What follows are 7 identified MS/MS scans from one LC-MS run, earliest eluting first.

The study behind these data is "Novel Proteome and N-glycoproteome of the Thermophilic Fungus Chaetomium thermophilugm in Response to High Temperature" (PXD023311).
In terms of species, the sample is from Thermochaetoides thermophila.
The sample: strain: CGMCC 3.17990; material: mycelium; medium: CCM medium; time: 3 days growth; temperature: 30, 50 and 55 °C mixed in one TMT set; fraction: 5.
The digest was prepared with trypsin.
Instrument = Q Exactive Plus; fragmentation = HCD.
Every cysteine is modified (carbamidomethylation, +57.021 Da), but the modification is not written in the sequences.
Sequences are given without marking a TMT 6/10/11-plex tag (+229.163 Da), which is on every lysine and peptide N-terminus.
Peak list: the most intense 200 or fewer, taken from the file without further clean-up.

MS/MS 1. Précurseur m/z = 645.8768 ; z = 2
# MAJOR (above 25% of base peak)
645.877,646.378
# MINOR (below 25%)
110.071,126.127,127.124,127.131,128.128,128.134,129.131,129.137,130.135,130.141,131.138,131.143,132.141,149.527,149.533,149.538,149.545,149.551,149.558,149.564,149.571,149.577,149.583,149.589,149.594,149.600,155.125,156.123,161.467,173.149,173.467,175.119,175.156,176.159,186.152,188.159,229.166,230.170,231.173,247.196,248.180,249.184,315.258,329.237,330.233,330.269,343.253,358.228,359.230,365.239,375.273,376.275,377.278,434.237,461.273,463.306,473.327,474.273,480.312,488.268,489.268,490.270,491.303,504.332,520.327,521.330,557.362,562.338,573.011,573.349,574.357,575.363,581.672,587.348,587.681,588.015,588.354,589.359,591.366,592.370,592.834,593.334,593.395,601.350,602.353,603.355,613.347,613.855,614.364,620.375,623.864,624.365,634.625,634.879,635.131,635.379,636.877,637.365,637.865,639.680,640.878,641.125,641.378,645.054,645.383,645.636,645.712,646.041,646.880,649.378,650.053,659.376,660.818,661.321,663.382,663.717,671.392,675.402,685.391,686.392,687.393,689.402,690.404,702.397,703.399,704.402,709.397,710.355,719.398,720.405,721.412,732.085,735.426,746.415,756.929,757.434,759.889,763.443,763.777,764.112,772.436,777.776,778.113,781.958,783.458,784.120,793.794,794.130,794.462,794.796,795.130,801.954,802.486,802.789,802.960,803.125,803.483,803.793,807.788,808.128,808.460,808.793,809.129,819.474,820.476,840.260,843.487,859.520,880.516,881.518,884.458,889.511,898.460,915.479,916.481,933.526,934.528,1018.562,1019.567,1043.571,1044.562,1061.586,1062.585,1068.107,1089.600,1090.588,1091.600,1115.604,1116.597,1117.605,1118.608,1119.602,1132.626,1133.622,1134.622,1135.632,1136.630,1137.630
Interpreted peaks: 376.275 -> y1, 491.303 -> y2, 588.354 -> y3, 689.402 -> y4, 802.486 -> y5, 933.526 -> y6, 358.228 -> b1, 489.268 -> b2, 602.353 -> b3, 703.399 -> b4, 915.479 -> b6, 474.273 -> y2-NH3, 671.392 -> y4-H2O, 685.391 -> b4-H2O, 898.460 -> b6-NH3, 330.233 -> a1, 461.273 -> a2, 574.357 -> a3, 675.402 -> a4, 636.877 -> precursor-H2O^2, 637.365 -> precursor-NH3^2, 645.877 -> precursor^2, 230.170 -> cleaved tag, 126.127 -> reporter, 127.124 -> reporter, 127.131 -> reporter, 128.128 -> reporter, 128.134 -> reporter, 129.131 -> reporter, 129.137 -> reporter, 130.135 -> reporter, 130.141 -> reporter, 131.138 -> reporter, 131.143 -> reporter, 132.141 -> reporter iso1, 231.173 -> cleaved tag iso1, 359.230 -> b1 iso1, 377.278 -> y1 iso1, 490.270 -> b2 iso1, 575.363 -> a3 iso1, 589.359 -> y3 iso1, 603.355 -> b3 iso1, 637.865 -> precursor-NH3^2 iso1, 646.378 -> precursor^2 iso1, 646.880 -> precursor^2 iso2, 686.392 -> b4-H2O iso1, 690.404 -> y4 iso1, 704.402 -> b4 iso1, 916.481 -> b6 iso1, 934.528 -> y6 iso1
Potential peptides: {"QMITPDK": "almost certain, 99%"}

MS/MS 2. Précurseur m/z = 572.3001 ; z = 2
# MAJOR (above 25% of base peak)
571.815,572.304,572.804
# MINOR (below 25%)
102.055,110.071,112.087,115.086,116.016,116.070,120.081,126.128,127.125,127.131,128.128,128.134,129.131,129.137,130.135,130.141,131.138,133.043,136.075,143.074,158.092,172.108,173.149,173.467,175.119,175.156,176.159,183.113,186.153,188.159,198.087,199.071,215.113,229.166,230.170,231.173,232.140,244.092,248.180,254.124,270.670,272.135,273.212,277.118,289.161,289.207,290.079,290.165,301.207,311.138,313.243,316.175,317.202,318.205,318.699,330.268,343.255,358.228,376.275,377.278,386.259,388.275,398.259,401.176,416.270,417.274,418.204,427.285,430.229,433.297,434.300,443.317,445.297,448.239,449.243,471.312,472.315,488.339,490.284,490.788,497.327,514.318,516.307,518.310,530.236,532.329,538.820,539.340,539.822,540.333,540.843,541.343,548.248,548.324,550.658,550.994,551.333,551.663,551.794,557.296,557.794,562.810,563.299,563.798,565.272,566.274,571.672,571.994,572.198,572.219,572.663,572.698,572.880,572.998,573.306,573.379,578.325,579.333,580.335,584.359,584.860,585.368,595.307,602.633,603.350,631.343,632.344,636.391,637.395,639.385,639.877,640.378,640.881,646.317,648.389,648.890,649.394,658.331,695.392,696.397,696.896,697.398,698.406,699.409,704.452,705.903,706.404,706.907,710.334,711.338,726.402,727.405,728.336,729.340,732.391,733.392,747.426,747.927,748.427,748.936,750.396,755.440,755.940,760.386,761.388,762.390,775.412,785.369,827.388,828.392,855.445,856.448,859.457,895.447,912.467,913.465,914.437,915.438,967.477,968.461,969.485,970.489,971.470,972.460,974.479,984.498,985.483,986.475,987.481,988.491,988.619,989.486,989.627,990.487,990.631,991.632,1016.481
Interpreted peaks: 175.119 -> y1, 232.140 -> y2, 289.161 -> y3, 418.204 -> y4, 565.272 -> y5, 728.336 -> y6, 317.202 -> b1, 416.270 -> b2, 579.333 -> b3, 726.402 -> b4, 855.445 -> b5, 912.467 -> b6, 969.485 -> b7, 158.092 -> y1-NH3, 215.113 -> y2-NH3, 272.135 -> y3-NH3, 401.176 -> y4-NH3, 548.248 -> y5-NH3, 398.259 -> b2-H2O, 289.207 -> a1, 388.275 -> a2, 551.333 -> a3, 698.406 -> a4, 563.299 -> precursor-H2O^2, 572.304 -> precursor^2, 244.092 -> internal EGG, 102.055 -> imm(E), 112.087 -> imm(R-NH3), 120.081 -> imm(F), 136.075 -> imm(Y), 230.170 -> cleaved tag, 126.128 -> reporter, 127.125 -> reporter, 127.131 -> reporter, 128.128 -> reporter, 128.134 -> reporter, 129.131 -> reporter, 129.137 -> reporter, 130.135 -> reporter, 130.141 -> reporter, 131.138 -> reporter, 231.173 -> cleaved tag iso1, 290.165 -> y3 iso1, 318.205 -> b1 iso1, 417.274 -> b2 iso1, 563.798 -> precursor-H2O^2 iso1, 566.274 -> y5 iso1, 572.804 -> precursor^2 iso1, 573.306 -> precursor^2 iso2, 580.335 -> b3 iso1, 699.409 -> a4 iso1, 727.405 -> b4 iso1, 729.340 -> y6 iso1, 856.448 -> b5 iso1, 913.465 -> b6 iso1, 970.489 -> b7 iso1
Potential peptides: {"SVYFEGGR": "almost certain, 99%"}

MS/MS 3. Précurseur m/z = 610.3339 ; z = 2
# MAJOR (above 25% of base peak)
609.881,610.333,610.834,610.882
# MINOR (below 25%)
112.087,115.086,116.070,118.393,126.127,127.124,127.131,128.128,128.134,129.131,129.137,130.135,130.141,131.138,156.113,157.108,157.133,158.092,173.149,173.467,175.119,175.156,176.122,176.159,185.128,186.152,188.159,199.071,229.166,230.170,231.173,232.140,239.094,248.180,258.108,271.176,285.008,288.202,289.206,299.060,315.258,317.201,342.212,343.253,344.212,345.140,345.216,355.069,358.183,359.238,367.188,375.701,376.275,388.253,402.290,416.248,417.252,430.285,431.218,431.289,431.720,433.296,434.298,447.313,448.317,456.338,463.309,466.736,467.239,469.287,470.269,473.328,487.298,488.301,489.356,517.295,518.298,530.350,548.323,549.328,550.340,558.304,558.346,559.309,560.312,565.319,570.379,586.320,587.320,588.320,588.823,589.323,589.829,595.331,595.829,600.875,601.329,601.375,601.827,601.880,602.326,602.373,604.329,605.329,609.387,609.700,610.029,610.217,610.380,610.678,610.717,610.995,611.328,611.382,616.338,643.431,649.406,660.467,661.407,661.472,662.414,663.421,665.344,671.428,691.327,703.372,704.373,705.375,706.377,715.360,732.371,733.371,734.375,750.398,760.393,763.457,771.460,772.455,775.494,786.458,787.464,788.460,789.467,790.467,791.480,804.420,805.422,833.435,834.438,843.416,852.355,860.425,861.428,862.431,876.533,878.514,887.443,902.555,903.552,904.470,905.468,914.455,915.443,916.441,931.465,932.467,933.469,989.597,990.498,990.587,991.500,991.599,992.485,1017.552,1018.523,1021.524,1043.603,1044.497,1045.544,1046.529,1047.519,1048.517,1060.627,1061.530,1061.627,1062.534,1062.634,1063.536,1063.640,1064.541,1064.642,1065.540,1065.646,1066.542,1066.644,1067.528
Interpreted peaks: 175.119 -> y1, 288.202 -> y2, 359.238 -> y3, 487.298 -> y4, 616.338 -> y5, 703.372 -> y6, 804.420 -> y7, 416.248 -> b1, 517.295 -> b2, 604.329 -> b3, 733.371 -> b4, 861.428 -> b5, 932.467 -> b6, 1045.544 -> b7, 157.108 -> y1-H2O, 158.092 -> y1-NH3, 271.176 -> y2-NH3, 342.212 -> y3-NH3, 469.287 -> y4-H2O, 470.269 -> y4-NH3, 586.320 -> b3-H2O, 715.360 -> b4-H2O, 843.416 -> b5-H2O, 914.455 -> b6-H2O, 915.443 -> b6-NH3, 388.253 -> a1, 705.375 -> a4, 833.435 -> a5, 904.470 -> a6, 1017.552 -> a7, 601.329 -> precursor-H2O^2, 610.333 -> precursor^2, 345.140 -> internal SEQ, 112.087 -> imm(R-NH3), 230.170 -> cleaved tag, 126.127 -> reporter, 127.124 -> reporter, 127.131 -> reporter, 128.128 -> reporter, 128.134 -> reporter, 129.131 -> reporter, 129.137 -> reporter, 130.135 -> reporter, 130.141 -> reporter, 131.138 -> reporter, 176.122 -> y1 iso1, 231.173 -> cleaved tag iso1, 417.252 -> b1 iso1, 488.301 -> y4 iso1, 518.298 -> b2 iso1, 587.320 -> b3-H2O iso1, 601.827 -> precursor-H2O^2 iso1, 602.326 -> precursor-H2O^2 iso2, 605.329 -> b3 iso1, 704.373 -> y6 iso1, 706.377 -> a4 iso1, 734.375 -> b4 iso1, 805.422 -> y7 iso1, 834.438 -> a5 iso1, 862.431 -> b5 iso1, 905.468 -> a6 iso1, 916.441 -> b6-NH3 iso1, 933.469 -> b6 iso1
Potential peptides: {"WTSEQALR": "almost certain, 99%"}

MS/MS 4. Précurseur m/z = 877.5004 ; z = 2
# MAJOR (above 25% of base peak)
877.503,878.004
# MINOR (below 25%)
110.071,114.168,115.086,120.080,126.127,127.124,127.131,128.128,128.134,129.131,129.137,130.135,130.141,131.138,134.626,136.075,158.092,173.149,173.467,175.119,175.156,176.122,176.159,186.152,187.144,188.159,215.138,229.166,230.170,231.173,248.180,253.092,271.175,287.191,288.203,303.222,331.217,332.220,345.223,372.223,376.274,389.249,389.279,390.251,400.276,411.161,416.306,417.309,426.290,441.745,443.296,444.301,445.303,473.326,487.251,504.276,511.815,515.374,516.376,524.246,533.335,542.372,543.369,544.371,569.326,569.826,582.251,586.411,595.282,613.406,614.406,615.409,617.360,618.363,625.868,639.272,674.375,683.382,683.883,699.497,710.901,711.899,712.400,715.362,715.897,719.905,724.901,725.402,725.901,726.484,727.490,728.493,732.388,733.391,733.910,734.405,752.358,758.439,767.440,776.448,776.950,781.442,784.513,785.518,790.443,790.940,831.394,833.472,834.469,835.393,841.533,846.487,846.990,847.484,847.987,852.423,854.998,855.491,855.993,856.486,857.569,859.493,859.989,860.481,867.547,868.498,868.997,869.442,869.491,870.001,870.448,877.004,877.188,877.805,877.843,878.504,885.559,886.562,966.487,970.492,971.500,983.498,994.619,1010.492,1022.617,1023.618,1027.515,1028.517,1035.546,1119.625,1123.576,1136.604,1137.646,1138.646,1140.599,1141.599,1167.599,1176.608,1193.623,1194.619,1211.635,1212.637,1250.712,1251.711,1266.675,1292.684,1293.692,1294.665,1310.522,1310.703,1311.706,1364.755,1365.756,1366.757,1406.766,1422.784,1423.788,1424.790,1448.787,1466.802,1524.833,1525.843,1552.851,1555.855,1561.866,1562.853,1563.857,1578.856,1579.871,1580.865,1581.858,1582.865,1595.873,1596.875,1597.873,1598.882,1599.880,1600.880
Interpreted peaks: 175.119 -> y1, 288.203 -> y2, 389.249 -> y3, 504.276 -> y4, 617.360 -> y5, 732.388 -> y6, 869.442 -> y7, 970.492 -> y8, 1027.515 -> y9, 1140.599 -> y10, 1211.635 -> y11, 1310.703 -> y12, 1423.788 -> y13, 331.217 -> b1, 444.301 -> b2, 543.369 -> b3, 614.406 -> b4, 727.490 -> b5, 784.513 -> b6, 885.559 -> b7, 1022.617 -> b8, 511.815 -> b8^2, 1137.646 -> b9, 569.326 -> b9^2, 625.868 -> b10^2, 1365.756 -> b11, 683.382 -> b11^2, 1466.802 -> b12, 733.910 -> b12^2, 790.443 -> b13^2, 158.092 -> y1-NH3, 271.175 -> y2-NH3, 372.223 -> y3-NH3, 487.251 -> y4-NH3, 715.362 -> y6-NH3, 852.423 -> y7-NH3, 1010.492 -> y9-NH3, 1123.576 -> y10-NH3, 1193.623 -> y11-H2O, 1292.684 -> y12-H2O, 1406.766 -> y13-NH3, 426.290 -> b2-H2O, 867.547 -> b7-H2O, 1119.625 -> b9-H2O, 674.375 -> b11-H2O^2, 1448.787 -> b12-H2O, 724.901 -> b12-H2O^2, 1561.866 -> b13-H2O, 781.442 -> b13-H2O^2, 303.222 -> a1, 416.306 -> a2, 515.374 -> a3, 586.411 -> a4, 699.497 -> a5, 857.569 -> a7, 994.619 -> a8, 868.498 -> precursor-H2O^2, 868.997 -> precursor-NH3^2, 877.503 -> precursor^2, 187.144 -> internal TI-CO, 215.138 -> internal TI, 253.092 -> internal HD, 411.161 -> internal GTHD, 110.071 -> imm(H), 230.170 -> cleaved tag, 126.127 -> reporter, 127.124 -> reporter, 127.131 -> reporter, 128.128 -> reporter, 128.134 -> reporter, 129.131 -> reporter, 129.137 -> reporter, 130.135 -> reporter, 130.141 -> reporter, 131.138 -> reporter, 176.122 -> y1 iso1, 231.173 -> cleaved tag iso1, 332.220 -> b1 iso1, 390.251 -> y3 iso1, 417.309 -> a2 iso1, 445.303 -> b2 iso1, 516.376 -> a3 iso1, 544.371 -> b3 iso1, 569.826 -> b9^2 iso1, 615.409 -> b4 iso1, 618.363 -> y5 iso1, 683.883 -> b11^2 iso1, 725.402 -> b12-H2O^2 iso1, 725.901 -> b12-H2O^2 iso2, 728.493 -> b5 iso1, 733.391 -> y6 iso1, 785.518 -> b6 iso1, 790.940 -> b13^2 iso1, 869.491 -> precursor-NH3^2 iso1, 870.001 -> precursor-NH3^2 iso2, 870.448 -> y7 iso1, 878.004 -> precursor^2 iso1, 878.504 -> precursor^2 iso2, 886.562 -> b7 iso1, 971.500 -> y8 iso1, 1023.618 -> b8 iso1, 1028.517 -> y9 iso1, 1138.646 -> b9 iso1, 1141.599 -> y10 iso1, 1194.619 -> y11-H2O iso1, 1212.637 -> y11 iso1, 1293.692 -> y12-H2O iso1, 1311.706 -> y12 iso1, 1366.757 -> b11 iso1, 1424.790 -> y13 iso1
Potential peptides: {"TLVAIGTHDLDTIR": "almost certain, 99%"}

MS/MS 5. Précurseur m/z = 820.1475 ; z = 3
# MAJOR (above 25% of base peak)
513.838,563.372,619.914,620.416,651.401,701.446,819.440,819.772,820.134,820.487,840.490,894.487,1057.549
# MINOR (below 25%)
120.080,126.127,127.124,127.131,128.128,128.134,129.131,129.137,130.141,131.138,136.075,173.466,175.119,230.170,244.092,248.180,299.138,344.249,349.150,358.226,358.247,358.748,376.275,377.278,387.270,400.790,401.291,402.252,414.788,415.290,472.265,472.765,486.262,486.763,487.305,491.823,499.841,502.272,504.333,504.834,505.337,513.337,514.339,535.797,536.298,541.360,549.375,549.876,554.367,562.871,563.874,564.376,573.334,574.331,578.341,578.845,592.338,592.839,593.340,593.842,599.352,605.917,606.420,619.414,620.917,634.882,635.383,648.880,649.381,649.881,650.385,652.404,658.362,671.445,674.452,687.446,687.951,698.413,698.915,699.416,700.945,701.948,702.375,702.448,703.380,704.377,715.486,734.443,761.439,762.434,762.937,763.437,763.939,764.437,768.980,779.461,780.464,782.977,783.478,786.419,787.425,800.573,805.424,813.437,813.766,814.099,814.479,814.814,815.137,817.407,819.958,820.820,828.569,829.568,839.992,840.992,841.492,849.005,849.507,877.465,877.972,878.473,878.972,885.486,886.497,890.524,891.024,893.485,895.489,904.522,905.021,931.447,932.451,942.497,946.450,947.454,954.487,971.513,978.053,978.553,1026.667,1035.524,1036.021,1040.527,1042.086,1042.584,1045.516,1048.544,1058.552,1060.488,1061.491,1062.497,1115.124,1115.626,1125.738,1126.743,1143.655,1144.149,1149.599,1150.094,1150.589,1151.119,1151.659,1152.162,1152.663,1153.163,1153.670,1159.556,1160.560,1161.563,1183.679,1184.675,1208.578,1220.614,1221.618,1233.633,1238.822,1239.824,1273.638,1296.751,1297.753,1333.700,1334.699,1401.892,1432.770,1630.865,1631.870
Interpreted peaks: 376.275 -> y1, 504.333 -> y2, 651.401 -> y3, 779.461 -> y4, 894.487 -> y5, 1057.549 -> y6, 1220.614 -> y7, 1333.700 -> y8, 1432.770 -> y9, 1630.865 -> y11, 358.226 -> b1, 715.486 -> b2, 358.247 -> b2^2, 828.569 -> b3, 414.788 -> b3^2, 1026.667 -> b5, 513.838 -> b5^2, 1125.738 -> b6, 563.372 -> b6^2, 1238.822 -> b7, 619.914 -> b7^2, 1401.892 -> b8, 701.446 -> b8^2, 782.977 -> b9^2, 840.490 -> b10^2, 904.522 -> b11^2, 978.053 -> b12^2, 1042.086 -> b13^2, 487.305 -> y2-NH3, 762.434 -> y4-NH3, 877.465 -> y5-NH3, 1040.527 -> y6-NH3, 554.367 -> b6-H2O^2, 800.573 -> a3, 814.479 -> precursor-NH3^3, 244.092 -> internal DQ, 120.080 -> imm(F), 136.075 -> imm(Y), 230.170 -> cleaved tag, 126.127 -> reporter, 127.124 -> reporter, 127.131 -> reporter, 128.128 -> reporter, 128.134 -> reporter, 129.131 -> reporter, 129.137 -> reporter, 130.141 -> reporter, 131.138 -> reporter, 358.748 -> b2^2 iso1, 377.278 -> y1 iso1, 415.290 -> b3^2 iso1, 505.337 -> y2 iso1, 514.339 -> b5^2 iso1, 563.874 -> b6^2 iso1, 564.376 -> b6^2 iso2, 620.416 -> b7^2 iso1, 620.917 -> b7^2 iso2, 652.404 -> y3 iso1, 701.948 -> b8^2 iso1, 702.448 -> b8^2 iso2, 763.437 -> y4-NH3 iso1, 764.437 -> y4-NH3 iso2, 780.464 -> y4 iso1, 783.478 -> b9^2 iso1, 814.814 -> precursor-NH3^3 iso1, 829.568 -> b3 iso1, 840.992 -> b10^2 iso1, 841.492 -> b10^2 iso2, 895.489 -> y5 iso1, 905.021 -> b11^2 iso1, 978.553 -> b12^2 iso1, 1042.584 -> b13^2 iso1, 1058.552 -> y6 iso1, 1126.743 -> b6 iso1, 1221.618 -> y7 iso1, 1239.824 -> b7 iso1, 1334.699 -> y8 iso1, 1631.870 -> y11 iso1
Potential peptides: {"QKIPTVLYYDQFQK": "almost certain, 99%"}
Probable second peptide in the scan: MVRPEEVLIVENDEGEIVR (3+, m/z 819.11): 175.119 -> y1, 387.270 -> y3, 573.334 -> y5, 702.375 -> y6, 817.407 -> y7, 931.447 -> y8, 971.513 -> b6, 1060.488 -> y9, 1159.556 -> y10, 1296.751 -> b9

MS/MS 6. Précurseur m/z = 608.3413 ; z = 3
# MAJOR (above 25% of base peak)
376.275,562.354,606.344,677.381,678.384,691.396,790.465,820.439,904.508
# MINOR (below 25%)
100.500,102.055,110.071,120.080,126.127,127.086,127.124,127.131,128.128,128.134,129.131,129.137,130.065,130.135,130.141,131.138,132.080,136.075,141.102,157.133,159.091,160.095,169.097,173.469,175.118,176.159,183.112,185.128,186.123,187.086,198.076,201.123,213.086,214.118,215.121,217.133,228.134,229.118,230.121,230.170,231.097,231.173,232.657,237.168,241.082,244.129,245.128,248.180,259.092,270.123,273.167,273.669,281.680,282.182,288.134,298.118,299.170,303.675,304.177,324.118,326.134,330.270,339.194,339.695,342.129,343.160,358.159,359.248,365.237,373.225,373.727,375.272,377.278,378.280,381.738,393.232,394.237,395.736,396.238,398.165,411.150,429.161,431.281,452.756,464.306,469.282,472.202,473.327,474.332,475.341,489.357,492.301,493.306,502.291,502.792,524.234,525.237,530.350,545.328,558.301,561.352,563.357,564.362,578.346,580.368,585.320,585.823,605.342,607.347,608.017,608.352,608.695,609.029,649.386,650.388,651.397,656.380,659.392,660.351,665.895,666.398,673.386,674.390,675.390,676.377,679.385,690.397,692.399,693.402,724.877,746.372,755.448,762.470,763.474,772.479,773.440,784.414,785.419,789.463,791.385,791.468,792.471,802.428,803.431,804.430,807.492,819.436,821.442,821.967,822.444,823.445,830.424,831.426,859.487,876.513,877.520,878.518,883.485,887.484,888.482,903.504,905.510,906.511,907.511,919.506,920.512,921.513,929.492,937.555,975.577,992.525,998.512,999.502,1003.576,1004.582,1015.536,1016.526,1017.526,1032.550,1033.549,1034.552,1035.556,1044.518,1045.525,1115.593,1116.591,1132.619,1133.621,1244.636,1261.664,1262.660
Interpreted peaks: 376.275 -> y1, 562.354 -> y2, 281.680 -> y2^2, 691.396 -> y3, 820.439 -> y4, 919.506 -> y5, 1033.549 -> y6, 393.232 -> b1, 492.301 -> b2, 606.344 -> b3, 677.381 -> b4, 790.465 -> b5, 904.508 -> b6, 1003.576 -> b7, 1132.619 -> b8, 1261.664 -> b9, 359.248 -> y1-NH3, 545.328 -> y2-NH3, 273.167 -> y2-NH3^2, 673.386 -> y3-H2O, 802.428 -> y4-H2O, 1015.536 -> y6-H2O, 1016.526 -> y6-NH3, 660.351 -> b4-NH3, 773.440 -> b5-NH3, 887.484 -> b6-NH3, 1115.593 -> b8-NH3, 1244.636 -> b9-NH3, 365.237 -> a1, 464.306 -> a2, 578.346 -> a3, 649.386 -> a4, 762.470 -> a5, 876.513 -> a6, 975.577 -> a7, 157.133 -> internal AI-CO, 185.128 -> internal AI, 186.123 -> internal VN-CO, 201.123 -> internal VE-CO, 214.118 -> internal VN, 228.134 -> internal IN, 229.118 -> internal VE, 231.097 -> internal EE-CO, 241.082 -> internal EE-H2O, 259.092 -> internal EE, 299.170 -> internal NAI, 343.160 -> internal NVE, 358.159 -> internal VEE, 472.202 -> internal NVEE, 102.055 -> imm(E), 136.075 -> imm(Y), 159.091 -> imm(W), 230.170 -> cleaved tag, 126.127 -> reporter, 127.124 -> reporter, 127.131 -> reporter, 128.128 -> reporter, 128.134 -> reporter, 129.131 -> reporter, 129.137 -> reporter, 130.135 -> reporter, 130.141 -> reporter, 131.138 -> reporter, 160.095 -> imm(W) iso1, 215.121 -> internal VN iso1, 230.121 -> internal VE iso1, 231.173 -> cleaved tag iso1, 273.669 -> y2-NH3^2 iso1, 282.182 -> y2^2 iso1, 377.278 -> y1 iso1, 378.280 -> y1 iso2, 394.237 -> b1 iso1, 493.306 -> b2 iso1, 563.357 -> y2 iso1, 564.362 -> y2 iso2, 607.347 -> b3 iso1, 608.352 -> b3 iso2, 650.388 -> a4 iso1, 651.397 -> a4 iso2, 674.390 -> y3-H2O iso1, 675.390 -> y3-H2O iso2, 678.384 -> b4 iso1, 679.385 -> b4 iso2, 692.399 -> y3 iso1, 693.402 -> y3 iso2, 763.474 -> a5 iso1, 791.468 -> b5 iso1, 792.471 -> b5 iso2, 803.431 -> y4-H2O iso1, 804.430 -> y4-H2O iso2, 821.442 -> y4 iso1, 822.444 -> y4 iso2, 823.445 -> y4 iso3, 877.520 -> a6 iso1, 878.518 -> a6 iso2, 888.482 -> b6-NH3 iso1, 905.510 -> b6 iso1, 906.511 -> b6 iso2, 907.511 -> b6 iso3, 920.512 -> y5 iso1, 921.513 -> y5 iso2, 1004.582 -> b7 iso1, 1017.526 -> y6-NH3 iso1, 1034.552 -> y6 iso1, 1035.556 -> y6 iso2, 1116.591 -> b8-NH3 iso1, 1133.621 -> b8 iso1, 1262.660 -> b9 iso1
Potential peptides: {"YVNAINVEEWK": "almost certain, 99%"}

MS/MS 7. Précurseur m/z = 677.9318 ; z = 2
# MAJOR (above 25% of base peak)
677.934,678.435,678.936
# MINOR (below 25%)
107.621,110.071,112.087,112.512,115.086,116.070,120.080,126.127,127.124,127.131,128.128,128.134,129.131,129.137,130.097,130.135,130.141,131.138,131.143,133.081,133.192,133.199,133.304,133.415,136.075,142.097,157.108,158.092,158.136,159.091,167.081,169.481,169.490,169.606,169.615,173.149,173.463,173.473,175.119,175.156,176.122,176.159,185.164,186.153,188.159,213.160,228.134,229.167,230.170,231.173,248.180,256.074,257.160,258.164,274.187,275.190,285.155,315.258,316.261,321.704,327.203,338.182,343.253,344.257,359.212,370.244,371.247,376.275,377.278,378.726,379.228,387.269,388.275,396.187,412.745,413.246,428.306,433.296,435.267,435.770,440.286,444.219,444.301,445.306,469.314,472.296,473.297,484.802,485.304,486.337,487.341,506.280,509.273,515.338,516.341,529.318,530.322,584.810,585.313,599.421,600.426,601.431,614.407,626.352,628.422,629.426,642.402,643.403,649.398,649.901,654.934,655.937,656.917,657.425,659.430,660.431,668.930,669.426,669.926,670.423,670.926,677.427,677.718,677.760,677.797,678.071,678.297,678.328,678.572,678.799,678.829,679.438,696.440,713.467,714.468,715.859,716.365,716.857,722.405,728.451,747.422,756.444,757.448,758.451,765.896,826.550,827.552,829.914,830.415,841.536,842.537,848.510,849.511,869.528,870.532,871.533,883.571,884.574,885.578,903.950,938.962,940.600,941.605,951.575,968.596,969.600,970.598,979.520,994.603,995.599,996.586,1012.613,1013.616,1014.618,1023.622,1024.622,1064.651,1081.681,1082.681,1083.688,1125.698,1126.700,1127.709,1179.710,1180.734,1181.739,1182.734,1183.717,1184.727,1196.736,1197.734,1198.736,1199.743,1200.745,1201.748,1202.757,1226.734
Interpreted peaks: 175.119 -> y1, 274.187 -> y2, 387.269 -> y3, 486.337 -> y4, 599.421 -> y5, 713.467 -> y6, 826.550 -> y7, 883.571 -> y8, 1012.613 -> y9, 343.253 -> b1, 472.296 -> b2, 529.318 -> b3, 642.402 -> b4, 756.444 -> b5, 869.528 -> b6, 968.596 -> b7, 1081.681 -> b8, 157.108 -> y1-H2O, 158.092 -> y1-NH3, 257.160 -> y2-NH3, 370.244 -> y3-NH3, 469.314 -> y4-NH3, 696.440 -> y6-NH3, 994.603 -> y9-H2O, 951.575 -> b7-NH3, 1064.651 -> b8-NH3, 315.258 -> a1, 444.301 -> a2, 614.407 -> a4, 728.451 -> a5, 841.536 -> a6, 940.600 -> a7, 668.930 -> precursor-H2O^2, 669.426 -> precursor-NH3^2, 677.934 -> precursor^2, 185.164 -> internal LV-CO, 213.160 -> internal LV, 228.134 -> internal LN, 285.155 -> internal GLN, 327.203 -> internal NLV, 440.286 -> internal LNLV, 112.087 -> imm(R-NH3), 230.170 -> cleaved tag, 126.127 -> reporter, 127.124 -> reporter, 127.131 -> reporter, 128.128 -> reporter, 128.134 -> reporter, 129.131 -> reporter, 129.137 -> reporter, 130.135 -> reporter, 130.141 -> reporter, 131.138 -> reporter, 131.143 -> reporter, 176.122 -> y1 iso1, 231.173 -> cleaved tag iso1, 258.164 -> y2-NH3 iso1, 275.190 -> y2 iso1, 316.261 -> a1 iso1, 344.257 -> b1 iso1, 371.247 -> y3-NH3 iso1, 388.275 -> y3 iso1, 445.306 -> a2 iso1, 473.297 -> b2 iso1, 487.341 -> y4 iso1, 530.322 -> b3 iso1, 600.426 -> y5 iso1, 601.431 -> y5 iso2, 643.403 -> b4 iso1, 669.926 -> precursor-NH3^2 iso1, 670.423 -> precursor-NH3^2 iso2, 670.926 -> precursor-NH3^2 iso3, 714.468 -> y6 iso1, 757.448 -> b5 iso1, 758.451 -> b5 iso2, 827.552 -> y7 iso1, 842.537 -> a6 iso1, 870.532 -> b6 iso1, 871.533 -> b6 iso2, 884.574 -> y8 iso1, 885.578 -> y8 iso2, 941.605 -> a7 iso1, 969.600 -> b7 iso1, 970.598 -> b7 iso2, 1013.616 -> y9 iso1, 1014.618 -> y9 iso2, 1082.681 -> b8 iso1, 1083.688 -> b8 iso2
Potential peptides: {"IEGLNLVIVR": "almost certain, 99%"}